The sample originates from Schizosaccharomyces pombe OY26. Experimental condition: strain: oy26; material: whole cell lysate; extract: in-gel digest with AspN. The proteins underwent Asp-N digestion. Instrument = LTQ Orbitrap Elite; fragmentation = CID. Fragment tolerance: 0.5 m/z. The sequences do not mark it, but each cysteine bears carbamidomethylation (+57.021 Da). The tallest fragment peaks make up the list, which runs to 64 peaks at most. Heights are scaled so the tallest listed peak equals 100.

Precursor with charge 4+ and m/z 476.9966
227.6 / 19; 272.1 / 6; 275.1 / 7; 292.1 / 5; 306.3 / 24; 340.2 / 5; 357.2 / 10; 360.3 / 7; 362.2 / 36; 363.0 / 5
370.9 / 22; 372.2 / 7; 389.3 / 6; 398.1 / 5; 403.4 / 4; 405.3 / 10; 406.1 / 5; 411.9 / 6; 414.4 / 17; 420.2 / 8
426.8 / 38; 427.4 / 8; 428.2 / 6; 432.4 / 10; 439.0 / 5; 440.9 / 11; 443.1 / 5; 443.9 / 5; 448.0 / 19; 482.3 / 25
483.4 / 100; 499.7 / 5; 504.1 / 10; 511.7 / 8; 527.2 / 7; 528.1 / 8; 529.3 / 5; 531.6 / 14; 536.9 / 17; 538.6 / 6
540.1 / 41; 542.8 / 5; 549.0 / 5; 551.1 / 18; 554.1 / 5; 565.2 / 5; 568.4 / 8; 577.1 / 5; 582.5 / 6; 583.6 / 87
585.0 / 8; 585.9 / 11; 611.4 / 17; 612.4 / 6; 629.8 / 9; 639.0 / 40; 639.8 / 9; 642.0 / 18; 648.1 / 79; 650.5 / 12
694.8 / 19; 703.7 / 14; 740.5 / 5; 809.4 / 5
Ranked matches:
- DRPIEESLLEFRNMR - 0.99
Formula: C81H133N25O26S
Calculated mass: 1903.9574 Da
Error: -0.1 ppm
Explained intensity: 55%
Residues whose order the peaks leave open: D1-R2, P3-I4, F11-R12, M14-R15
Assigned peaks:
227.6 / 19 (?); 272.1 / 6 (b2+); 275.1 / 7 (?); 292.1 / 5 (?); 306.3 / 24 (y2+); 340.2 / 5 (?); 357.2 / 10 (?); 360.3 / 7 (?); 362.2 / 36 (y5++); 363.0 / 5 (?)
370.9 / 22 (b6++); 372.2 / 7 (?); 389.3 / 6 (?); 398.1 / 5 (?); 403.4 / 4 (?); 405.3 / 10 (b7-H2O++); 406.1 / 5 (?); 411.9 / 6 (?); 414.4 / 17 (b7++); 420.2 / 8 (y3+)
426.8 / 38 (y6++); 427.4 / 8 (?); 428.2 / 6 (?); 432.4 / 10 (y10+++); 439.0 / 5 (?); 440.9 / 11 (?); 443.1 / 5 (?); 443.9 / 5 (?); 448.0 / 19 (?); 482.3 / 25 (b4+)
483.4 / 100 (y7++); 499.7 / 5 (?); 504.1 / 10 (?); 511.7 / 8 (?); 527.2 / 7 (?); 528.1 / 8 (?); 529.3 / 5 (?); 531.6 / 14 (?); 536.9 / 17 (?); 538.6 / 6 (?)
540.1 / 41 (y8++); 542.8 / 5 (?); 549.0 / 5 (?); 551.1 / 18 (?); 554.1 / 5 (?); 565.2 / 5 (?); 568.4 / 8 (?); 577.1 / 5 (?); 582.5 / 6 (?); 583.6 / 87 (y9++)
585.0 / 8 (?); 585.9 / 11 (?); 611.4 / 17 (b5+); 612.4 / 6 (b5+ iso1); 629.8 / 9 (?); 639.0 / 40 (?); 639.8 / 9 (?); 642.0 / 18 (?); 648.1 / 79 (y10++); 650.5 / 12 (?)
694.8 / 19 (?); 703.7 / 14 (?); 740.5 / 5 (b6+); 809.4 / 5 (?)